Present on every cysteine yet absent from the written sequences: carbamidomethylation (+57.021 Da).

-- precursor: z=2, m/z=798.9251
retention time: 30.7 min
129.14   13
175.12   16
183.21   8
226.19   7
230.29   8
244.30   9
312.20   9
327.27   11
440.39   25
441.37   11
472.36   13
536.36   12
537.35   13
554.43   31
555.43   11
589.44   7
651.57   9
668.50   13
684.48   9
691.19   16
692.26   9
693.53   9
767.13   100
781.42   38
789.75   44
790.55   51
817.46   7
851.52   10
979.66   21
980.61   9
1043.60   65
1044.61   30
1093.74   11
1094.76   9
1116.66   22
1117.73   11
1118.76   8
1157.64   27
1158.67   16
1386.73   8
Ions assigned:
mz,ion
175.12,y1 +R
817.46,y7
1043.60,y9 +PE
1157.64,y10 +N
1386.73,y12 +TK
312.20,b3 +LPT
440.39,b4 +K
554.43,b5 +N
651.57,b6 +P
851.52,b8 +EA
536.36,b5-H2O
537.35,b5-NH3
183.21,a2
789.75,precursor-H2O++
555.43,b5 isotope
1044.61,y9 isotope
1158.67,y10 isotope
Possible peptides:
- LPTKNPEAPVM(ox)LDR (0.99)
Mods: oxidation on M11 | Chemical formula: C69H117N19O22S | Error: +1.0 ppm | Bond coverage: 8 of 13 | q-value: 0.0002 | Measured neutral mass: 1595.836 Da | Stretches of unproven order: L1-P2, P9-D13

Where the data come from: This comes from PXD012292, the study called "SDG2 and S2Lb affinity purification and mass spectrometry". The sample under study is from Arabidopsis thaliana. Affinity purification-mass spectrometry was used to identify proteins interacting with the Arabidopsis histone H3K4 methyltransferase SDG2 and the COMPASS-like subunit S2Lb. Immunoprecipitates from myc-SDG2 and S2Lb-GFP expressing seedlings were compared with wild-type seedling controls across biological replicates. Sample details: material: seedlings; time: 10 days old. Protease: trypsin. What were the spectra measured on? Orbitrap Fusion. Fragment masses are of low resolution, good to about 0.5 m/z.